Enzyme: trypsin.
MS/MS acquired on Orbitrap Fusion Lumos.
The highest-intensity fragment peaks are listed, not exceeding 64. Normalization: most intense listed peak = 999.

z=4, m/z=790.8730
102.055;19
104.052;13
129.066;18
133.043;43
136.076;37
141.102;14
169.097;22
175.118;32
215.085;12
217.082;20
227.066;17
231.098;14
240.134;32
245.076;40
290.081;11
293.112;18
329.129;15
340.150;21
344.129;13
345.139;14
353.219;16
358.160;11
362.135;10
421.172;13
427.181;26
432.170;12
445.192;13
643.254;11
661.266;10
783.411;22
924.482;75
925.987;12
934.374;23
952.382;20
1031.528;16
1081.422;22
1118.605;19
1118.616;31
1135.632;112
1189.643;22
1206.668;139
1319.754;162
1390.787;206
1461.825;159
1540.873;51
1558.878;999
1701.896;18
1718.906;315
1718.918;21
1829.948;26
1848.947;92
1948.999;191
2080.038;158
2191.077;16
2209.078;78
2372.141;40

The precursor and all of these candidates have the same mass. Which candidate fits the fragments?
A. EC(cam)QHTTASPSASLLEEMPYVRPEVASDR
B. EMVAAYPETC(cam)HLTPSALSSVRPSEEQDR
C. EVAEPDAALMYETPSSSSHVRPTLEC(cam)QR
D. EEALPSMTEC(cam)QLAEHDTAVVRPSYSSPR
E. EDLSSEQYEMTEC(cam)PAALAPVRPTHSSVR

Answer E: EDLSSEQYEMTEC(cam)PAALAPVRPTHSSVR.

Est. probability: 99%
Marked peaks:
* 175.12 = y1
* 783.41 = y7
* 1135.63 = y10
* 1206.67 = y11
* 1319.75 = y12
* 1390.79 = y13
* 1461.83 = y14
* 1558.88 = y15
* 1718.91 = y16
* 924.48 = y17++
* 1949.00 = y18
* 2080.04 = y19
* 2209.08 = y20
* 2372.14 = y21
* 245.08 = b2
* 358.16 = b3
* 445.19 = b4
* 661.27 = b6
* 952.38 = b8
* 1081.42 = b9
* 1118.61 = y10-NH3
* 1189.64 = y11-NH3
* 1540.87 = y15-H2O
* 1701.90 = y16-NH3
* 1829.95 = y17-H2O
* 2191.08 = y20-H2O
* 227.07 = b2-H2O
* 340.15 = b3-H2O
* 427.18 = b4-H2O
* 643.25 = b6-H2O
* 934.37 = b8-H2O
* 102.06 = a1
* 217.08 = a2
* 141.10 = internal PA-CO
* 169.10 = internal PA
* 231.10 = internal TE
* 240.13 = internal PAA
* 290.08 = internal EC(cam)
* 293.11 = internal YE
* 329.13 = internal C(cam)PA
* 344.13 = internal EMT-H2O
* 345.14 = internal SEQ
* 353.22 = internal PAAL
* 362.14 = internal EMT
* 421.17 = internal EQY
* 432.17 = internal SSEQ
* 104.05 = immonium M
* 133.04 = immonium C(cam)
* 136.08 = immonium Y